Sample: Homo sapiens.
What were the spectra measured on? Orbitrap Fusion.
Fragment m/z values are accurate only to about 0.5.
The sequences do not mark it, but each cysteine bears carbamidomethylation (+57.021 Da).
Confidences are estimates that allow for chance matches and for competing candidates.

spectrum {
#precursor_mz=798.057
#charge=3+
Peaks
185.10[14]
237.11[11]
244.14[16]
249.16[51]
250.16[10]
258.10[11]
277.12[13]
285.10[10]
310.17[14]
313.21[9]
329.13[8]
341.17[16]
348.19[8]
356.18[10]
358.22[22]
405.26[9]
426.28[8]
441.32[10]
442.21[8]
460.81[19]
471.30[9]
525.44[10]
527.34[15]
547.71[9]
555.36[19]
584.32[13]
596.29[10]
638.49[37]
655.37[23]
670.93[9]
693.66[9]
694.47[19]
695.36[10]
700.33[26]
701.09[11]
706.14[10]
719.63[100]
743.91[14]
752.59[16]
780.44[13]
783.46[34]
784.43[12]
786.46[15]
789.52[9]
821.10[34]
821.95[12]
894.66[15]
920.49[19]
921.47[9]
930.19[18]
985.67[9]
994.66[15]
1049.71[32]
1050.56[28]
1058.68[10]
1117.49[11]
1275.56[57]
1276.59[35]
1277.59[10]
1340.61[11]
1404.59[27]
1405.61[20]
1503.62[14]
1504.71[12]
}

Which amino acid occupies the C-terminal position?
R, arginine.

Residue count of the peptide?
Its length is 19 residues.

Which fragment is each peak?
y1 = 185.10, a2 = 249.16, b2 = 277.12, y2 = 313.21, b3 = 405.26, y3 = 426.28, y7^2 = 460.81, y8^2 = 525.44, y4 = 527.34, y13^3 = 547.71, y10^2 = 638.49, y5 = 655.37, y17^3 = 706.14, y12^2 = 752.59, y6 = 783.46, y6 iso1 = 784.43, y13^2 = 821.10, y14^2 = 894.66, y7 = 920.49, y7 iso1 = 921.47, y15^2 = 930.19, y16-H2O^2 = 985.67, y16^2 = 994.66, y8 = 1049.71, y17^2 = 1058.68, b9 = 1117.49, y10 = 1275.56, y10 iso1 = 1276.59, y11 = 1404.59, y11 iso1 = 1405.61, y12 = 1503.62, y12 iso1 = 1504.71

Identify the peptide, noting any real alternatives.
{"YLQEAFHVEPEEHQQTLQR(+10)": "almost certain, 99%"}

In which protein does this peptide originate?
Protein unc-13 homolog D (UNC13D, Q70J99), residues 84 to 102.